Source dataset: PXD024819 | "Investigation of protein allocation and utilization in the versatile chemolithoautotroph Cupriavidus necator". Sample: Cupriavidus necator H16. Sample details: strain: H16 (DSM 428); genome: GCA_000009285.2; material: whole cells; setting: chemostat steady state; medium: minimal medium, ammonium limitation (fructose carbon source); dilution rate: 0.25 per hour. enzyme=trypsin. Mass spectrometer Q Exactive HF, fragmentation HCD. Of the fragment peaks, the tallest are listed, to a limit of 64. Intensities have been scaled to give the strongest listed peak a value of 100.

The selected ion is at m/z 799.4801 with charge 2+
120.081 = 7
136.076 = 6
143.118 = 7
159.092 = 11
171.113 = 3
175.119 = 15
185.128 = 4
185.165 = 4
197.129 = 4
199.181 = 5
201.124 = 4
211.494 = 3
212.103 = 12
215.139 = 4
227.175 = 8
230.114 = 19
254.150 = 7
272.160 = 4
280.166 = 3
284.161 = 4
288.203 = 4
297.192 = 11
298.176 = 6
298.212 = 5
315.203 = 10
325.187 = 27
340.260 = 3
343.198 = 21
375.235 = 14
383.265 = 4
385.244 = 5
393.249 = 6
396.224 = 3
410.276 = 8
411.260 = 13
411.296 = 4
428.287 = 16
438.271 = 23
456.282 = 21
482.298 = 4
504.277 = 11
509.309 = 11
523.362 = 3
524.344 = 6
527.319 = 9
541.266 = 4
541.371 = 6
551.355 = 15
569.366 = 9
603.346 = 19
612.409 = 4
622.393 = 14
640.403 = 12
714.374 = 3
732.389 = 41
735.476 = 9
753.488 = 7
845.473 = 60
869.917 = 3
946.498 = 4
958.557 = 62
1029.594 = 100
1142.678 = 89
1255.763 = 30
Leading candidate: AGTLLLALLEVESLR
Estimated confidence: 99%
Other possibilities: none close
Theoretical neutral mass: 1596.9451 Da; Explained intensity: 83%; Cleavages seen: 12 of 14; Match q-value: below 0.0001; Protein: ATP-dependent protease Clp, ATPase subunit (clpB2, Q0JYG4); Protein positions: 113-127; Organism: Cupriavidus necator; Neutral mass: 1596.946 Da; Stretches of unproven order: A1-T3
Ions assigned:
175.119	y1 +R
288.203	y2 +L
375.235	y3 +S
504.277	y4 +E
603.346	y5 +V
732.389	y6 +E
845.473	y7 +L
958.557	y8 +L
1029.594	y9 +A
1142.678	y10 +L
1255.763	y11 +L
230.114	b3 +AGT
343.198	b4 +L
456.282	b5 +L
569.366	b6 +L
640.403	b7 +A
753.488	b8 +L
714.374	y6-H2O
212.103	b3-H2O
325.187	b4-H2O
438.271	b5-H2O
551.355	b6-H2O
622.393	b7-H2O
735.476	b8-H2O
315.203	a4
428.287	a5
541.371	a6
612.409	a7
185.128	int(LA)
197.129	int(TL-H2O)
199.181	int(LL-CO)
201.124	int(SL)
215.139	int(TL)
227.175	int(LL)
254.150	int(GTL-H2O)
272.160	int(GTL)
298.212	int(LLA)
340.260	int(LLL)
385.244	int(GTLL)
411.296	int(LLLA)